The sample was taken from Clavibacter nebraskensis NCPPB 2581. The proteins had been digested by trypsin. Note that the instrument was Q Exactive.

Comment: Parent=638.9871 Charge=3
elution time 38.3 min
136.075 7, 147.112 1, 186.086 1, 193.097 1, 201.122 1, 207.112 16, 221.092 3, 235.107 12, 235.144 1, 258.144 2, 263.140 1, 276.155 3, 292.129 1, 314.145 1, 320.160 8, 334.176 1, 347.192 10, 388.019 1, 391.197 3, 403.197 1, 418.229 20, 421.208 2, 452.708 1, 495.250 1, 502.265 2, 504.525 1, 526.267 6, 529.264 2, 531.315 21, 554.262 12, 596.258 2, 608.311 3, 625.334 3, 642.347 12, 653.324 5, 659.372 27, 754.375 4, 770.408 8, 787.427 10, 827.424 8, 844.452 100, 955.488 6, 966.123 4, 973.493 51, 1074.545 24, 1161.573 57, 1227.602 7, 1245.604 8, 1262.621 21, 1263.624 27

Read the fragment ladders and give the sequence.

The precursor sits at m/z 638.9871 with charge 3+, so the neutral mass is 1913.939 Da.

Stepping through the y ions from the C-terminus, beginning from water plus a proton (19.018):
y1 147.112: +128.094 = K
y2 276.155: +129.043 = E
y3 347.192: +71.037 = A
y4 418.229: +71.037 = A
y5 531.315: +113.086 = L/I
y6 659.372: +128.057 = Q
y7 787.427: +128.055 = Q
y8 844.452: +57.025 = G
y9 973.493: +129.041 = E
y10 1074.545: +101.052 = T
y11 1161.573: +87.028 = S
y12 1262.621: +101.048 = T
From the final y ion to the full peptide (MH+): 652.33 = residues left unassigned

b ladder (N-terminus first), start = proton (1.007):
b2 235.107: +234.100 = perhaps A + Y, or F + S, or H + P (order unknown)
b3 334.176: +99.069 = V
b4 391.197: +57.021 = G
b5 554.262: +163.065 = Y
b6 653.324: +99.062 = V
b7 754.375: +101.051 = T

Result: [234.100 Da]VGYVTSTEGQQLAAEK, incomplete where a mass is shown. Read L as L or I.

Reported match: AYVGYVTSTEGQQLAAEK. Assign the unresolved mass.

- AY: calculated 234.100, observed 234.100
Whole peptide: calculated 1913.937 Da, measured 1913.939.

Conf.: near certain
Assignments:
136.075 imm Y
147.112 y1
186.086 int(GQ)
193.097 int(GY-CO)
201.122 int(VT)
207.112 a2
221.092 int(GY)
235.107 b2
235.144 int(YV-CO)
258.144 y2-H2O
263.140 int(YV)
276.155 y2
314.145 int(GQQ)
320.160 int(YVG)
334.176 b3
347.192 y3
391.197 b4
418.229 y4
421.208 int(GYVT)
526.267 a5
529.264 y10-NH3++
531.315 y5
554.262 b5
625.334 a6
642.347 y6-NH3
653.324 b6
659.372 y6
754.375 b7
770.408 y7-NH3
787.427 y7
827.424 y8-NH3
844.452 y8
955.488 y9-H2O
973.493 y9
1074.545 y10
1161.573 y11
1245.604 y12-NH3
1262.621 y12
1263.624 y12 13C